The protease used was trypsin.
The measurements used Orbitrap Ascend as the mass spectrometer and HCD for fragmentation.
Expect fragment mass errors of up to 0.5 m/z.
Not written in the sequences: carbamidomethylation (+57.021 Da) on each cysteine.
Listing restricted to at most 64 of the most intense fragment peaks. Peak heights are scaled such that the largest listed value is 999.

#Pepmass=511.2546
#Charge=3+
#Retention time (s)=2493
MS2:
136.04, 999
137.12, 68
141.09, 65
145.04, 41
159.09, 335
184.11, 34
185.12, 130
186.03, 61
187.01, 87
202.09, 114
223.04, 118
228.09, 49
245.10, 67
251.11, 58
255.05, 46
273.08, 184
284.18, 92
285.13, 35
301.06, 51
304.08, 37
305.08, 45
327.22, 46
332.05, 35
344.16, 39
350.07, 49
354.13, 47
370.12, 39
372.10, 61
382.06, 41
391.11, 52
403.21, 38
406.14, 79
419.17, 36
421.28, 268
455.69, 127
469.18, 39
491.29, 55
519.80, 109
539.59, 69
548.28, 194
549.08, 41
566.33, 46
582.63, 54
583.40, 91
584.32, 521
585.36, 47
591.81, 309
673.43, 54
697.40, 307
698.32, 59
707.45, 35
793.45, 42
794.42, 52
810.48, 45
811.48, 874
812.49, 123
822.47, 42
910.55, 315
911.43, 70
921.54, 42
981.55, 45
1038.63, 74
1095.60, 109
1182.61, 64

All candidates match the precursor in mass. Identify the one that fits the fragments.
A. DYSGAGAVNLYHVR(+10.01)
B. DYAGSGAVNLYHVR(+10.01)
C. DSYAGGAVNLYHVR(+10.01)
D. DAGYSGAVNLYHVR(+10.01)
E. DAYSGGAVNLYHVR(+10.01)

E. Matches among the b and y ions: 14 for A, 16 for B, 16 for C, 15 for D and 20 for E.

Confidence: confident
Annotated peaks:
y1+	185.12
y2+	284.18
y3+	421.28
y4+	584.32
y5+	697.40
y6+	811.48
y7+	910.55
y7++	455.69
y8+	981.55
y8++	491.29
y9+	1038.63
y9++	519.80
y10+	1095.60
y10++	548.28
y11+	1182.61
y11++	591.81
y12++	673.43
b2+	187.01
b3+	350.07
y3-H2O+	403.21
y4-H2O+	566.33
y6-H2O+	793.45
y6-NH3+	794.42
b3-H2O+	332.05
b4-H2O+	419.17
a2+	159.09
Imm-Y	136.04
y4+ M+1	585.36
y5+ M+1	698.32
y6+ M+1	812.49
y7+ M+1	911.43